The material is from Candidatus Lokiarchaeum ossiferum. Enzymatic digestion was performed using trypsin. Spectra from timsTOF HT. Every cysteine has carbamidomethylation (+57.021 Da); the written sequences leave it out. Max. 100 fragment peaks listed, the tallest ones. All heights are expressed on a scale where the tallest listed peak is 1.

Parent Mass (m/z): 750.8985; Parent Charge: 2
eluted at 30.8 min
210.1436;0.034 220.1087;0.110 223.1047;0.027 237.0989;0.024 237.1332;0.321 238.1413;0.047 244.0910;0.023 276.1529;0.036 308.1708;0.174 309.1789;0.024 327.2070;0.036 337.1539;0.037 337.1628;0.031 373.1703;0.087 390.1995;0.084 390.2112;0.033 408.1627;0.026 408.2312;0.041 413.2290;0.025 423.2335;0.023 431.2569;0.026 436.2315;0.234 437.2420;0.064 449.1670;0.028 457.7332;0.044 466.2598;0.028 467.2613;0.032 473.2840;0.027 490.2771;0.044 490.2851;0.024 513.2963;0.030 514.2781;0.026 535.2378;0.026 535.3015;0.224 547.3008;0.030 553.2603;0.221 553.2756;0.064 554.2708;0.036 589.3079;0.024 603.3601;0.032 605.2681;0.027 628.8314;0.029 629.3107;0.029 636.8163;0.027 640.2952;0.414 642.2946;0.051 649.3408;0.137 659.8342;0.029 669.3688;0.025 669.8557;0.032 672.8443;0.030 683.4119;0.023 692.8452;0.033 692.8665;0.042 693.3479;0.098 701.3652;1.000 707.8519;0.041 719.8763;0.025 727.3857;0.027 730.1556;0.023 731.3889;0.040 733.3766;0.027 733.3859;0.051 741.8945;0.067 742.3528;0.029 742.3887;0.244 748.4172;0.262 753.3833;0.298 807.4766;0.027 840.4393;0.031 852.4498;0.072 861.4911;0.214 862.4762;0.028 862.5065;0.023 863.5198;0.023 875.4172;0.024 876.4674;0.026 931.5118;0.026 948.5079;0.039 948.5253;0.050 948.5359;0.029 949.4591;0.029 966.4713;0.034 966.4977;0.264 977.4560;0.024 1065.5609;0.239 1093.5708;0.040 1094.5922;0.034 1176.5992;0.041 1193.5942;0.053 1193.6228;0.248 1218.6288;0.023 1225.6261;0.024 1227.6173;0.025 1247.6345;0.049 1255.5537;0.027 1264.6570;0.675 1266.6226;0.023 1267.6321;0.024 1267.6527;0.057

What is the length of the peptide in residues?
13 residues long.

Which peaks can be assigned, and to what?
237.1332: b2, 276.1529: y2, 308.1708: b3, 337.1628: int HAQ, 373.1703: y3-NH3, 390.1995: y3, 431.2569: b8(2+), 436.2315: b4, 466.2598: b9-NH3(2+), 535.3015: b5, 547.3008: b10-H2O(2+), 553.2603: y4, 640.2952: y5, 649.3408: b6, 692.8452: y12-NH3(2+), 701.3652: y12(2+), 731.3889: b7-NH3, 741.8945: precursor-H2O(2+), 742.3887: precursor-NH3(2+), 748.4172: b7, 753.3833: y6, 852.4498: y7, 861.4911: b8, 931.5118: b9-NH3, 948.5253: b9, 949.4591: y8-NH3, 966.4977: y8, 1065.5609: y9, 1093.5708: b10-H2O, 1176.5992: y10-NH3, 1193.6228: y10, 1225.6261: b11, 1247.6345: y11-NH3, 1264.6570: y11

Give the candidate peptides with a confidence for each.
VHAQVNVLSYNEK (prob. 99%)

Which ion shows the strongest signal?
Peak m/z 701.3652 -> y12(2+): the last 12 residues (HAQVNVLSYNEK), charge 2+.

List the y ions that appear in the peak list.
y2, y3, y4, y5, y6, y7, y8, y9, y10, y11 and y12.